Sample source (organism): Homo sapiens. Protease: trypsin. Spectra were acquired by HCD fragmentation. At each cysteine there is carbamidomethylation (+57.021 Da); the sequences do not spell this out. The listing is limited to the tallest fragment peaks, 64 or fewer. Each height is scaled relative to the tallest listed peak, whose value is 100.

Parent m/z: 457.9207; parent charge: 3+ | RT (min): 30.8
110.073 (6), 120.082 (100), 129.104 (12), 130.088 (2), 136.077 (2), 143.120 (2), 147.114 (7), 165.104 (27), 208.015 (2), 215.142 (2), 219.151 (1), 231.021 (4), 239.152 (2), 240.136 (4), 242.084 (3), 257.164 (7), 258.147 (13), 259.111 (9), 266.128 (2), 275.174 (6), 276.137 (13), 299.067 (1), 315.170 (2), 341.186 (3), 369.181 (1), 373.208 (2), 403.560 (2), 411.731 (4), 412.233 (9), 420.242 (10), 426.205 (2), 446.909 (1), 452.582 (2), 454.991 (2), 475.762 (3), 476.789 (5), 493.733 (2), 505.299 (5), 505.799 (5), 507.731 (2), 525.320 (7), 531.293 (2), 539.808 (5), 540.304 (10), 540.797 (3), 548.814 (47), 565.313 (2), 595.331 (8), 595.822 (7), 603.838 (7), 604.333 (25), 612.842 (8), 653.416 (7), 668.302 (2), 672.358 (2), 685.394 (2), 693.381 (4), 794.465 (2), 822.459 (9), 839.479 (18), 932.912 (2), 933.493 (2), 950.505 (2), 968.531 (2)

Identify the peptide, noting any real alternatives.
1) FQSGIGEKLHQK | almost certain, 99%

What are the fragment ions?
| m/z | ion |
|---|---|
| 110.073 | imm. H |
| 120.082 | imm. F |
| 129.104 | y1-H2O |
| 130.088 | y1-NH3 |
| 147.114 | y1 |
| 257.164 | y2-H2O |
| 258.147 | y2-NH3 |
| 259.111 | b2-NH3 |
| 266.128 | int. HQ |
| 275.174 | y2 |
| 276.137 | b2 |
| 315.170 | int. GEK |
| 411.731 | y7-NH3 2+ |
| 412.233 | y3 |
| 420.242 | y7 2+ |
| 476.789 | y8 2+ |
| 505.299 | y9 2+ |
| 505.799 | y9 2+ 13C |
| 525.320 | y4 |
| 539.808 | y10-H2O 2+ |
| 540.304 | y10-NH3 2+ |
| 548.814 | y10 2+ |
| 603.838 | y11-H2O 2+ |
| 604.333 | y11-NH3 2+ |
| 612.842 | y11 2+ |
| 653.416 | y5 |
| 822.459 | y7-NH3 |
| 839.479 | y7 |

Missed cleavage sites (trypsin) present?
Number missed: 1, directly after K8.

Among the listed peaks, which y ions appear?
y1, y2, y3, y4, y5, y7, y8, y9, y10 and y11.

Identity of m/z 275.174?
That peak, m/z 275.174, is y2: the last 2 residues (QK), charge 1+.

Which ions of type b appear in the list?
b2.